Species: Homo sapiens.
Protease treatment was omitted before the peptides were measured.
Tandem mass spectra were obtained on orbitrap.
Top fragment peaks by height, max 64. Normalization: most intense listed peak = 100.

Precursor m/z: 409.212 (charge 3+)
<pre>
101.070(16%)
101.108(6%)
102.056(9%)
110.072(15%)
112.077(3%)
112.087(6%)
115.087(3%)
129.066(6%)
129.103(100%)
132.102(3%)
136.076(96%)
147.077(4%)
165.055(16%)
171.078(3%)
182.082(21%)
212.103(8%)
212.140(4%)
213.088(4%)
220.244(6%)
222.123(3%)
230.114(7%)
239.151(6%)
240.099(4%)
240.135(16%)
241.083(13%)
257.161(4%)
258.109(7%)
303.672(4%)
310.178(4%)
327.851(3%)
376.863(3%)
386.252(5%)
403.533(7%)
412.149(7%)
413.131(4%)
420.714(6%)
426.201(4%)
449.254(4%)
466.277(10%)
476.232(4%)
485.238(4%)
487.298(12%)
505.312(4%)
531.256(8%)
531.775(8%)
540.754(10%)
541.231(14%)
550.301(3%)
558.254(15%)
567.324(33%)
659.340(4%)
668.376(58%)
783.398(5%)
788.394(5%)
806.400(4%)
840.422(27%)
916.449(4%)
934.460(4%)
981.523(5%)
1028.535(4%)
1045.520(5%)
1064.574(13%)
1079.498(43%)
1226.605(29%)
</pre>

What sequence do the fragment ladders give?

The precursor m/z of 409.212 at charge 3+ translates to a neutral mass of 1224.614 Da.

y-ion ladder, read starting at the C-terminus, from H2O plus a proton (19.018):
y1 182.082: +163.064 = Y
y2 310.178: +128.096 = K
y3 466.277: +156.099 = R
y4 567.324: +101.047 = T
y5 668.376: +101.052 = T
y6 783.398: +115.022 = D
y7 840.422: +57.024 = G
From the last y ion to the intact peptide (MH+): 385.20 = a gap (residues unknown)

From a start of one proton (1.007), the b ions read from the N-terminal end:
b2 257.161: +256.154 = a gap, perhaps K + Q
b? 558.254: +301.093 = a gap, perhaps D + W
b? 916.449: +358.195 = a gap (residues unknown)
MH+ - H2O - last b ion: 291.16 = a gap, perhaps K + Y

b 257.161 plus y 840.422 differs from the neutral mass plus two protons by 129.05 = E

The steps fix <256.154>EGDTTRKY, where a mass stands for residues that they leave open.

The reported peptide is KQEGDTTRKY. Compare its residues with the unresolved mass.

256.154 = KQ (calculated 256.154)
Total: 1224.610 Da calculated, 1224.614 Da from the precursor.

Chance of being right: 99%
Annotation:
y1 182.082
y2 310.178
y3 466.277
y4 567.324
y5 668.376
y6 783.398
y7 840.422
y7++ 420.714
y8++ 485.238
b2 257.161
b5 558.254
b8 916.449
y2-NH3++ 147.077
y3-NH3 449.254
y4-NH3 550.301
y8-H2O++ 476.232
y9-H2O 1079.498
y9-NH3++ 540.754
b2-H2O 239.151
b2-NH3 240.135
b4-NH3 426.201
b5-NH3 541.231
a1 101.108
parent-NH3+++ 403.533
int QE-CO 230.114
int QE-H2O 240.099
int QE 258.109
int TRK 386.252
int TTRK 487.298
Imm-Q 101.070
Imm-E 102.056
Imm-R-NH3 112.087
Imm-Y 136.076